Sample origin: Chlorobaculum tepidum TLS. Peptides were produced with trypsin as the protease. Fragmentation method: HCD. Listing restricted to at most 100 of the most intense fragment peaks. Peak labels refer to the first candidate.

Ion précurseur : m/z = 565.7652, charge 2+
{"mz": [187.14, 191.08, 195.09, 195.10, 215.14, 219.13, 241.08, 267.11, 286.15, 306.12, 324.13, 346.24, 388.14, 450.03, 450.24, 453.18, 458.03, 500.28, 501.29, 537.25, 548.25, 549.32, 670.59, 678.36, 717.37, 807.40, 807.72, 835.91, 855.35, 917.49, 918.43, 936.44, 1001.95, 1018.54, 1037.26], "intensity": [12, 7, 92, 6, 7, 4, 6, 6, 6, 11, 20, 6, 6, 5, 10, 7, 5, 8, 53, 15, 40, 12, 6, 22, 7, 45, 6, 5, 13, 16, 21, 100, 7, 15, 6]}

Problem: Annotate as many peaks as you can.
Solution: y3 (450.24), y4 (549.32), y5 (678.36), y6 (807.40), y7 (936.44), y8(2+) (537.25), b2 (195.09), b3 (324.13), b4 (453.18), y2-NH3 (286.15), y7-H2O (918.43), b3-H2O (306.12), int. HE (267.11), int. EEE (388.14)

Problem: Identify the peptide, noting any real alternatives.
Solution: GHEEEVFQR
Certainty: 0.99

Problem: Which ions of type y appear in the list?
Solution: y3, y4, y5, y6, y7 and y8.